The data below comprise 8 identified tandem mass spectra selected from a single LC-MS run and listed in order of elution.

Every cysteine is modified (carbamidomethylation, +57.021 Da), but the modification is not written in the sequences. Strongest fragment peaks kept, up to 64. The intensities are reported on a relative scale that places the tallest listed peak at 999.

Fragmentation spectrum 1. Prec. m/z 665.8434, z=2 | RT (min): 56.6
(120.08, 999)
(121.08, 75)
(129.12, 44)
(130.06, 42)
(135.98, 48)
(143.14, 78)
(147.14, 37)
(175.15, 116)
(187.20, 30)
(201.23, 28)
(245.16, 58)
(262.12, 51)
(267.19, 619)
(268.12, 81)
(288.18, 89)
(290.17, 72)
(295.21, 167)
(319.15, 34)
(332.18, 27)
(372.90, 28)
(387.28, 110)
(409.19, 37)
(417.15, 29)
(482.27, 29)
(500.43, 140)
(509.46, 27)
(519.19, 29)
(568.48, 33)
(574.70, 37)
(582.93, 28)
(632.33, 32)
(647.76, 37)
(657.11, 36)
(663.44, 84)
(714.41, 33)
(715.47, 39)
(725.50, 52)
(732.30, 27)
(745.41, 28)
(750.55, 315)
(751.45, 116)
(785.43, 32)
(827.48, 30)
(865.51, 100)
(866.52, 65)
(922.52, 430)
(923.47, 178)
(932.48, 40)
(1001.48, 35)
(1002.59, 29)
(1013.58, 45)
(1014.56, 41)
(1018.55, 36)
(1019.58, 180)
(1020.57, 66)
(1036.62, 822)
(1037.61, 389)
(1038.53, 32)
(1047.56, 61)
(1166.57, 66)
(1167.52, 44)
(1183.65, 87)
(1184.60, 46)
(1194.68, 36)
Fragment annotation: y1 +R at 175.15, y2 +L at 288.18, y3 +V at 387.28, y4 +I at 500.43, y5 +Y at 663.44, y6 +S at 750.55, y7 +D at 865.51, y8 +G at 922.52, y9 +N at 1036.62, y10 +F at 1183.65, b2 +FF at 295.21, b3 +N at 409.19, y9-H2O at 1018.55, y9-NH3 at 1019.58, y10-NH3 at 1166.57, a2 at 267.19, y6 13C at 751.45, y7 13C at 866.52, y8 13C at 923.47, y9-NH3 13C at 1020.57, y9 13C at 1037.61, y10-NH3 13C at 1167.52, y10 13C at 1184.60
Interpretation: FFNGDSYIVLR
Estimated confidence: 0.99
Calculated monoisotopic mass: 1329.6717 Da; Precursor error: +0.4 ppm; Intensity explained: 62%

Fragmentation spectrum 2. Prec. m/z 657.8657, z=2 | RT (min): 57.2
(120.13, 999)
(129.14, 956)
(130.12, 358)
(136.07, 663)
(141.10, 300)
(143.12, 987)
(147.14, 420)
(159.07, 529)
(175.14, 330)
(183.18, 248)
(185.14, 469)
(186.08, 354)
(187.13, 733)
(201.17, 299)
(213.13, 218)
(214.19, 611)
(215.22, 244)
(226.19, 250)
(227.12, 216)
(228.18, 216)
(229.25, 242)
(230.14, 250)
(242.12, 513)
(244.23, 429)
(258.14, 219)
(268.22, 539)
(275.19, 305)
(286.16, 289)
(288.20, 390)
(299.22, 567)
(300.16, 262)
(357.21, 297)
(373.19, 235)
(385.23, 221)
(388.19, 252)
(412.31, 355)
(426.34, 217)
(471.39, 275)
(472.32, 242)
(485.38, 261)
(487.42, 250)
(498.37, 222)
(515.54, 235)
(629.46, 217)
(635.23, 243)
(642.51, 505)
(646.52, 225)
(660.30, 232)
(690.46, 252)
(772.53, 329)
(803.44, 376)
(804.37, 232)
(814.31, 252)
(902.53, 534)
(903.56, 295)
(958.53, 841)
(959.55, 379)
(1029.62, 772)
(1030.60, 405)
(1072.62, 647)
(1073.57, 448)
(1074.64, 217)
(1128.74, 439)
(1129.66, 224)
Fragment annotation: y1 +K at 147.14, y3 +AG at 275.19, y4 +I at 388.19, y5 +V at 487.42, y8 +IGD at 772.53, y10 +GE at 958.53, y11 +A at 1029.62, y11^2 at 515.54, y12 +V at 1128.74, b2 +VS at 187.13, b3 +V at 286.16, b4 +A at 357.21, y1-H2O at 129.14, b3-H2O at 268.22, a2 at 159.07, a3 or y3-NH3 at 258.14, y10 13C at 959.55, y11 13C at 1030.60, y12 13C at 1129.66
Interpretation: VSVAGEIGDVIAGK
Estimated confidence: 0.99
Calculated monoisotopic mass: 1313.7191 Da; Precursor error: -1.7 ppm; Intensity explained: 34%

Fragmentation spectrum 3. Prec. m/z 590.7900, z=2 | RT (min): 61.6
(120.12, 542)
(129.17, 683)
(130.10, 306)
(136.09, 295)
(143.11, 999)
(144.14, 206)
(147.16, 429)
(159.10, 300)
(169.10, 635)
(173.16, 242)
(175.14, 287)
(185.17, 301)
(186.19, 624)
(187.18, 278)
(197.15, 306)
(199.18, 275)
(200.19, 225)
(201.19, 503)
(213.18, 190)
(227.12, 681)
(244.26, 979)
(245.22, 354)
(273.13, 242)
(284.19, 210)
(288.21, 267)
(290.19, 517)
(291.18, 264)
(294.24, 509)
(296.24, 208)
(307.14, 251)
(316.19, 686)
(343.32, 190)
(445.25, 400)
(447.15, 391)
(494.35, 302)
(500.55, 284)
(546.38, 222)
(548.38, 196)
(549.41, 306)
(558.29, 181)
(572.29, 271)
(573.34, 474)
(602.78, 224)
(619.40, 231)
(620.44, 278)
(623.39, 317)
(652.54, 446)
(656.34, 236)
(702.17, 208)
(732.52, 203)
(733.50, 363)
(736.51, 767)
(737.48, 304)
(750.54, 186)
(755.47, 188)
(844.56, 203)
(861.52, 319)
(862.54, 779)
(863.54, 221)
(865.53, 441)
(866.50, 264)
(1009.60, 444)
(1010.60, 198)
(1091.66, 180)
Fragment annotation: y1 +K at 147.16, y2 +F at 294.24, y4 +TV at 494.35, y5 +E at 623.39, y6 +L at 736.51, y7 +E at 865.53, b3 +(+42.01)-SDA at 316.19, b4 +E at 445.25, b5 +L at 558.29, y1-H2O at 129.17, b2-H2O at 227.12, a3 at 288.21, imm. F at 120.12, y6 13C at 737.48, y7 13C at 866.50
Interpretation: (+42.01)-SDAELETVFK
Estimated confidence: 0.99
Calculated monoisotopic mass: 1179.5659 Da; Precursor error: -0.4 ppm; Intensity explained: 29%

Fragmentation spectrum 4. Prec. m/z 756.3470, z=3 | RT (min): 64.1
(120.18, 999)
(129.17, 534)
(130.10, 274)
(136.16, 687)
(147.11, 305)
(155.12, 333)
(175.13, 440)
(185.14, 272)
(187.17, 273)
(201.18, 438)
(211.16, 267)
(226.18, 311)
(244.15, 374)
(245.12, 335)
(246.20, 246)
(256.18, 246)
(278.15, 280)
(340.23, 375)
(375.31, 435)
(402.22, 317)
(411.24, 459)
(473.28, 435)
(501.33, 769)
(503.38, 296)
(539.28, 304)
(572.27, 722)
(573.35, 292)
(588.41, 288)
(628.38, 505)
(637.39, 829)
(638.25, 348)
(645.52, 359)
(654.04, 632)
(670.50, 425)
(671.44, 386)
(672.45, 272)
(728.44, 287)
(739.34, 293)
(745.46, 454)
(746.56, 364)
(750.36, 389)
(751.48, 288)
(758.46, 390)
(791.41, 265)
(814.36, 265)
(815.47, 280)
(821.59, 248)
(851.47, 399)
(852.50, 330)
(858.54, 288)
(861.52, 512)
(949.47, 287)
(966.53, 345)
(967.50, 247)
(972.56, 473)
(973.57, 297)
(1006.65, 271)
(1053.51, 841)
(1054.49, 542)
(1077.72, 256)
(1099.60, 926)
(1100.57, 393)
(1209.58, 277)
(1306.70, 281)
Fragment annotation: y1 +R at 175.13, y3 +AE at 375.31, y5 +FD at 637.39, y7 +TI at 851.47, y8 +D at 966.53, y9 +S at 1053.51, y11 +GV at 1209.58, y12 +P at 1306.70, y12^2 at 654.04, b2 +YN at 278.15, b8 at 814.36, y8-NH3 at 949.47, imm. F at 120.18, imm. Y at 136.16, y5 13C at 638.25, y8 13C at 967.50, y9 13C at 1054.49
Interpretation: YNAYGASSFPGVSDTIFDAER
Estimated confidence: 0.99
Calculated monoisotopic mass: 2266.0178 Da; Precursor error: +0.6 ppm; Intensity explained: 32%

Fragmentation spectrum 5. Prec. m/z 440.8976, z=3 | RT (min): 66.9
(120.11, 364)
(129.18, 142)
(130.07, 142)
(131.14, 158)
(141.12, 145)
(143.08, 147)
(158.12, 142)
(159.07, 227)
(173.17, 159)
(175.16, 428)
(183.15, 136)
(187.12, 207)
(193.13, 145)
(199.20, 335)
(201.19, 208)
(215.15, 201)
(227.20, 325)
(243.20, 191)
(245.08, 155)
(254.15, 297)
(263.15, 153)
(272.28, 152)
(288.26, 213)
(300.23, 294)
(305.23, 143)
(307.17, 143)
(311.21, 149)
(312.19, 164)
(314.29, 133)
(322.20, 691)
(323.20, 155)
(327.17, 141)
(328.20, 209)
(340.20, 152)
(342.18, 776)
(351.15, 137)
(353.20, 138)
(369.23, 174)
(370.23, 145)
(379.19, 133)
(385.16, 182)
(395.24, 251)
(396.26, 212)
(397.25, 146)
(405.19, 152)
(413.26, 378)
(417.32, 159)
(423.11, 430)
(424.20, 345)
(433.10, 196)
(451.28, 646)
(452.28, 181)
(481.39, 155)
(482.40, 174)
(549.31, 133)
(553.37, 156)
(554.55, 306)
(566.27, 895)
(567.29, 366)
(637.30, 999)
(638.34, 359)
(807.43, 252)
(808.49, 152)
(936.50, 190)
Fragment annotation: y1 +R at 175.16, y2 +F at 322.20, y3 +E at 451.28, y4 +D at 566.27, y5 +A at 637.30, y7 +GL at 807.43, y8 +E at 936.50, b2 +AS at 159.07, b3 +I at 272.28, b4 +L at 385.16, y1-NH3 at 158.12, b2-H2O at 141.12, b3-H2O at 254.15, b8-H2O^2 at 369.23, a2 at 131.14, imm. F at 120.11, y3 13C at 452.28, y4 13C at 567.29, y5 13C at 638.34, y7 13C at 808.49
Interpretation: ASILEGLADEFR
Estimated confidence: 0.99
Calculated monoisotopic mass: 1319.6721 Da; Precursor error: -0.9 ppm; Intensity explained: 44%

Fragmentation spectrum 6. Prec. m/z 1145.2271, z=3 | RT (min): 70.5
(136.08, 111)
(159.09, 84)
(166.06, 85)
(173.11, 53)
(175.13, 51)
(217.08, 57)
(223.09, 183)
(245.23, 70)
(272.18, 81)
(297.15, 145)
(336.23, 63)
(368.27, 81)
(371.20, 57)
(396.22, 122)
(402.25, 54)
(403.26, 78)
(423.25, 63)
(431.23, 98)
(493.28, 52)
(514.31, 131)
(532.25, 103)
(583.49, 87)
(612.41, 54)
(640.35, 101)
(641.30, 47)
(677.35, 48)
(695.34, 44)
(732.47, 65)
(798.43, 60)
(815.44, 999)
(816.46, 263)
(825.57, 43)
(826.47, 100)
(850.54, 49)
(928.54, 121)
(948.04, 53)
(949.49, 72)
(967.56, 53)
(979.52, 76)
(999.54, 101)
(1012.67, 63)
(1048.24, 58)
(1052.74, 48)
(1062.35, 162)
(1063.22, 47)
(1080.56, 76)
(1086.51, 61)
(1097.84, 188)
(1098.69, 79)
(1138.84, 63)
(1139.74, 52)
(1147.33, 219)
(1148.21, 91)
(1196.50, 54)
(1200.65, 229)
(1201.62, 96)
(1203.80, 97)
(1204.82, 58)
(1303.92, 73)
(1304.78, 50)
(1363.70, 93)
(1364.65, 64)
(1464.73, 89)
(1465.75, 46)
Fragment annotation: y1 +M(+15.99) at 166.06, y2 +G at 223.09, y3 +L at 336.23, y4 +S at 423.25, y15^2 at 798.43, b2 +TA at 173.11, b3 +V at 272.18, b4 +V at 371.20, b9 at 850.54, b10 +E at 979.52, b12 +GC at 1196.50, b20^2 at 1012.67, b21^2 +V at 1062.35, b22^2 +A at 1097.84, b23^2 +V at 1147.33, b24^2 +I at 1203.80, b25^3 +A at 826.47, b26^2 +E at 1303.92, imm. Y at 136.08
Interpretation: TAVVIGHTAEGCQQGNTNKGVAVIAEYLESLGM(+15.99)
Estimated confidence: 0.99
Calculated monoisotopic mass: 3432.6654 Da; Precursor error: -1.7 ppm; Intensity explained: 29%

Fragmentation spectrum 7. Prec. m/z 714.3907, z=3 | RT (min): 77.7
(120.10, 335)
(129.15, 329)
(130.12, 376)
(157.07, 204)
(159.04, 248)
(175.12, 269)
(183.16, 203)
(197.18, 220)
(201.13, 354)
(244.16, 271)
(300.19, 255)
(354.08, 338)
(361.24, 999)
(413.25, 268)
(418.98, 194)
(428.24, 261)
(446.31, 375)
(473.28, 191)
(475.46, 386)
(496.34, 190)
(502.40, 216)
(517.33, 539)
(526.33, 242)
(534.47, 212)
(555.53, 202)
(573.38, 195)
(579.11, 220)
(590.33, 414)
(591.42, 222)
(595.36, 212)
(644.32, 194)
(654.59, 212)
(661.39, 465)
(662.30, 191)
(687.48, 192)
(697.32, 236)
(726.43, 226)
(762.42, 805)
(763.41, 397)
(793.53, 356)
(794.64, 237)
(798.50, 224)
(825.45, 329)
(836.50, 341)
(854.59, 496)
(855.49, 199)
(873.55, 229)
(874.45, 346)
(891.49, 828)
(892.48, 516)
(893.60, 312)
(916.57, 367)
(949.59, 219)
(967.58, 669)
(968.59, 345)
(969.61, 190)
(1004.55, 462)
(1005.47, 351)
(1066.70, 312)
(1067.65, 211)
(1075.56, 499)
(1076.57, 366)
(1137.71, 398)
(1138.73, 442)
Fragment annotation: y1 +R at 175.12, y2 +W at 361.24, y4 +ND at 590.33, y5 +A at 661.39, y6 +T at 762.42, y7 +E at 891.49, y7^2 at 446.31, y8 +L at 1004.55, y9 +A at 1075.56, b6 at 654.59, b8 +LS at 854.59, b9 +L at 967.58, b10 +V at 1066.70, b11 +A at 1137.71, y1-H2O at 157.07, y4-NH3 at 573.38, b8-H2O at 836.50, b9-H2O at 949.59, y5-NH3 or y11^2 at 644.32, imm. W at 159.04, y5 13C at 662.30, y6 13C at 763.41, b8 13C at 855.49, y7 13C at 892.48, b9 13C at 968.59, y8 13C at 1005.47, b10 13C at 1067.65, y9 13C at 1076.57
Interpretation: KLPDSLLSLVALETANDWR
Estimated confidence: 0.99
Calculated monoisotopic mass: 2140.1528 Da; Precursor error: -1.2 ppm; Intensity explained: 53%

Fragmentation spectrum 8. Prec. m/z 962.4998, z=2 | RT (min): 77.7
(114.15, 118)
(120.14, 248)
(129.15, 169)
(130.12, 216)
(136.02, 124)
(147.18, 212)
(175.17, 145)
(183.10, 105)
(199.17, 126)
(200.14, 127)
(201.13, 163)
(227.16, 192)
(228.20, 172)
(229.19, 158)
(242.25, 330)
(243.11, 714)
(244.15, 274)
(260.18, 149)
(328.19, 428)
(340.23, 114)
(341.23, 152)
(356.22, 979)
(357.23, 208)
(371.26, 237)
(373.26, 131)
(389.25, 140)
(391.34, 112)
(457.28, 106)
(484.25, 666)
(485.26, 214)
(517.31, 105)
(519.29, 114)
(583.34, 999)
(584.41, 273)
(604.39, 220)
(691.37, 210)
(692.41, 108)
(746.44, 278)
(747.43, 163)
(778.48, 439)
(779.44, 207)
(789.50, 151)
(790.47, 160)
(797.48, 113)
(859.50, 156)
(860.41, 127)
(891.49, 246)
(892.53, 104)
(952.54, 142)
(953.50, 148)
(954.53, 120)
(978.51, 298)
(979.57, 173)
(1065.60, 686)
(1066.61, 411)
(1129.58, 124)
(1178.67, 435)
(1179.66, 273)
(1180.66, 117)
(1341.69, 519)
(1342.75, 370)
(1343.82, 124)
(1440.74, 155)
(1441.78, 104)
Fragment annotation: y1 +K at 147.18, y2 +I at 260.18, y3 +E at 389.25, y4 +Q at 517.31, y5 +S at 604.39, y6 +S at 691.37, y7 +S at 778.48, y8 +I at 891.49, y9 +S at 978.51, y10 +S at 1065.60, y11 +I at 1178.67, y12 +Y at 1341.69, y13 +V at 1440.74, b1 +(+42.01)-A at 114.15, b2 +E at 243.11, b3 +I at 356.22, b4 +Q at 484.25, b5 +V at 583.34, b6 +Y at 746.44, b7 +I at 859.50, y1-H2O at 129.15, y1-NH3 at 130.12, y2-H2O at 242.25, y3-H2O at 371.26, b10-NH3 at 1129.58, a3 at 328.19, precursor-H2O^2 at 953.50, imm. Y at 136.02, b3 13C at 357.23, b4 13C at 485.26, b5 13C at 584.41, y6 13C at 692.41, b6 13C at 747.43, y7 13C at 779.44, y8 13C at 892.53, y9 13C at 979.57, y10 13C at 1066.61, y11 13C at 1179.66, y12 13C at 1342.75, y13 13C at 1441.78
Interpretation: (+42.01)-AEIQVYISSISSSQEIK
Estimated confidence: 0.99
Calculated monoisotopic mass: 1922.9837 Da; Precursor error: +0.7 ppm; Intensity explained: 78%

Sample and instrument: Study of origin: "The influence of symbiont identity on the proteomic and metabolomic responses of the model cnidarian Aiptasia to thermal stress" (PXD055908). Sampled organism(s): Exaiptasia diaphana. The study asks how the identity of the dinoflagellate symbiont (native Breviolum minutum versus non-native Symbiodinium microadriaticum or Durusdinium trenchii) shapes the host proteome and metabolome response of the anemone Aiptasia to heat stress. Inoculated anemones were kept at control temperature or ramped to 32 °C, with 5 replicate jars per symbiont and temperature, and the host fraction was analysed. Sample details: material: host tissue fraction (symbionts removed). Digestion of the proteins employed trypsin. The fragmentation method was HCD, and the measurements were made on Orbitrap Fusion Lumos. Low-resolution MS/MS; allow 0.5 m/z on fragment masses.